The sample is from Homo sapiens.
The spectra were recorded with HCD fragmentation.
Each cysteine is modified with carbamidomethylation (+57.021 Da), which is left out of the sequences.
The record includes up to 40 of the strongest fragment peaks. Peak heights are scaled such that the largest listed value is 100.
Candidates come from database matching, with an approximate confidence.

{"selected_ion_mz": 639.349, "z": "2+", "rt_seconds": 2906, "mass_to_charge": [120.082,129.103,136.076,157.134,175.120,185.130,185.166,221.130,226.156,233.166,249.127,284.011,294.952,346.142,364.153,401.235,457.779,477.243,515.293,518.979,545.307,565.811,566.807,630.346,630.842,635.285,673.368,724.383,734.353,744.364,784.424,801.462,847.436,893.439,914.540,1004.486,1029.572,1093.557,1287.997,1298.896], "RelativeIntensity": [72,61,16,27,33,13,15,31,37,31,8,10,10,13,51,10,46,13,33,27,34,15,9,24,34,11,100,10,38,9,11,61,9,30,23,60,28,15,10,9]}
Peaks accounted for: y5 at 673.37 | immonium F at 120.08 | y6 at 801.46 | b3 at 364.15 | y7²⁺ at 457.78 | y4 at 545.31 | precursor-NH3²⁺ at 630.84 | y1 at 175.12 | y8²⁺ at 515.29 | a2 at 221.13 | y8 at 1029.57 | precursor-H2O²⁺ at 630.35 | y7 at 914.54 | y9²⁺ at 565.81 | b3-H2O at 346.14 | b4 at 477.24 | y6-NH3 at 784.42 | y6²⁺ at 401.24 | b2 at 249.13
Assignment: FTDLKQQLER
Probability: 0.99
Elemental formula: C56H92N16O18
Theoretical neutral mass: 1276.6776 Da
Protein match: Centromere/kinetochore protein zw10 homolog (ZW10, O43264)
Observed mass: 1276.683 Da